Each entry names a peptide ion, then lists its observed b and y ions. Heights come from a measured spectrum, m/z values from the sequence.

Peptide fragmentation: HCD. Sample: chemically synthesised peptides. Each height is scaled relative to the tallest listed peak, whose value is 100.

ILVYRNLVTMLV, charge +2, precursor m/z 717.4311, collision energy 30
118.09 5 y1
227.18 45 b2
231.17 56 y2
326.24 7 b3
362.21 5 y3
436.77 12 b7^2
463.26 4 y4
486.31 12 b8^2
536.83 38 b9^2
602.35 5 b10^2
645.41 5 b5
759.45 8 b6
872.54 17 b7
971.60 57 b8
1072.65 65 b9
1108.62 11 y9
1203.69 100 b10
1207.69 16 y10
1316.78 9 b11

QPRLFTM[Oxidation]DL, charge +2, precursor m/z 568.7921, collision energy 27
132.10 39 y1
247.13 100 y2
382.22 9 b3
394.16 39 y3
445.73 3 b7^2
495.21 28 y4
495.30 7 b4
503.24 59 b8^2
504.76 6 y8^2
642.28 2 y5
642.37 25 b5
743.42 26 b6
890.46 38 b7
911.47 7 y7
1005.48 39 b8
1008.52 9 y8

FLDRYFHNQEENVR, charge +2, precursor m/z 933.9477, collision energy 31
175.12 23 y1
274.19 3 y2
388.23 15 y3
517.27 20 y4
532.29 11 b4
646.32 3 y5
740.34 3 b11^2
746.36 100 y11^2
797.36 22 b12^2
803.87 9 y12^2
846.89 5 b13^2
888.42 13 y7
1025.48 10 y8
1172.54 11 y9
1335.61 14 y10
1350.62 9 b10
1479.67 5 b11

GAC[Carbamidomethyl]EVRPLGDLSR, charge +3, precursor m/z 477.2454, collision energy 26
129.07 10 b2
175.12 1 y1
188.12 1 y3^2
262.15 1 y2
289.10 8 b3
337.16 2 b6^2
375.24 6 y3
379.21 2 y7^2
385.68 1 b7^2
418.14 2 b4
442.23 1 b8^2
457.26 15 y8^2
490.26 1 y4
506.80 41 y9^2
517.21 1 b5
547.28 6 y5
571.32 67 y10^2
651.34 100 y11^2
660.37 1 y6
673.31 1 b6
686.85 1 y12^2
757.42 7 y7

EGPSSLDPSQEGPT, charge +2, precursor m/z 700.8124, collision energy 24
120.07 1 y1
187.07 2 b2
217.12 86 y2
274.14 37 y3
284.12 2 b3
371.16 6 b4
403.18 16 y4
458.19 5 b5
531.24 6 y5
571.27 14 b6
618.27 5 y6
686.30 63 b7
715.33 100 y7
783.35 1 b8
830.35 22 y8
870.38 5 b9
943.44 4 y9
998.44 13 b10
1030.47 4 y10
1127.49 22 b11
1184.51 28 b12

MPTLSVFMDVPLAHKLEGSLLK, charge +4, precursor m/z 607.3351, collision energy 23
435.93 29 y12^3
468.96 8 y13^3
530.26 2 b5
548.33 4 y10^2
550.98 7 y15^3
600.00 6 y16^3
629.33 12 b6
653.40 100 y12^2
662.04 2 y18^3
702.93 8 y13^2
760.45 37 y14^2
765.76 13 y21^3
776.40 16 b7
825.97 20 y15^2
899.50 5 y16^2
1022.47 23 b9
1121.54 3 b10

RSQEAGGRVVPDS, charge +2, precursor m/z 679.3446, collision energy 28
318.13 9 y3
417.20 1 y4
421.71 4 b8^2
471.25 2 b9^2
501.24 5 b4
520.78 13 b10^2
572.28 1 b5
626.82 100 b12^2
686.32 1 b7
857.45 3 y9
1201.58 2 y12

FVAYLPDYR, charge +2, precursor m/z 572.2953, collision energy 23
175.12 1 y1
247.14 41 b2
318.18 21 b3
332.18 1 y5^2
338.18 10 y2
413.71 1 y6^2
449.23 3 y7^2
481.24 8 b4
498.76 2 y8^2
550.26 45 y4
594.33 13 b5
663.35 28 y5
806.41 2 b7
826.41 31 y6
897.45 100 y7
969.47 1 b8
996.51 3 y8

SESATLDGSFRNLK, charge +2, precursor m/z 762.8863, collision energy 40
147.11 39 y1
217.08 90 b2
304.11 32 b3
374.24 9 y3
530.34 9 y4
764.44 10 y6
821.46 100 y7
936.49 69 y8
1049.57 33 y9
1150.62 32 y10
1221.66 10 y11

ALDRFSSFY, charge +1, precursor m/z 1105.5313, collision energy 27
329.15 4 y2
456.26 30 b4
603.32 7 b5
690.36 8 b6
777.39 5 b7
806.38 100 y6
921.41 6 y7
924.46 33 b8

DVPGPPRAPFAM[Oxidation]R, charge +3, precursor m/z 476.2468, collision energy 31
175.12 6 y1
215.10 10 b2
393.19 1 y3
444.24 1 b9^2
481.26 16 y8^2
517.77 1 b10^2
529.78 47 y9^2
540.26 1 y4
558.29 100 y10^2
606.82 88 y11^2
708.35 1 y6

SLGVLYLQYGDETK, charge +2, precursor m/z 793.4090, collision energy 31
147.11 7 y1
201.12 40 b2
248.16 13 y2
258.14 89 b3
357.21 41 b4
377.20 9 y3
470.30 11 b5
492.23 6 y4
549.25 32 y5
633.36 6 b6
712.31 52 y6
746.44 1 b7
840.37 34 y7
953.46 76 y8
1116.52 100 y9
1229.60 93 y10
1328.67 4 y11
1385.69 25 y12

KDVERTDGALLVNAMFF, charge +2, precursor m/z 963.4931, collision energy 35
166.09 11 y1
244.13 5 b2
313.15 51 y2
343.20 3 b3
444.20 4 y3
472.24 2 b4
486.74 24 b9^2
543.28 84 b10^2
599.82 100 b11^2
628.34 6 b5
649.36 48 b12^2
706.38 51 b13^2
741.90 60 b14^2
807.42 6 b15^2
844.42 30 b7
901.44 4 b8
972.47 20 b9
1085.56 40 b10
1198.64 34 b11
1297.71 16 b12
1411.75 3 b13
1482.79 2 b14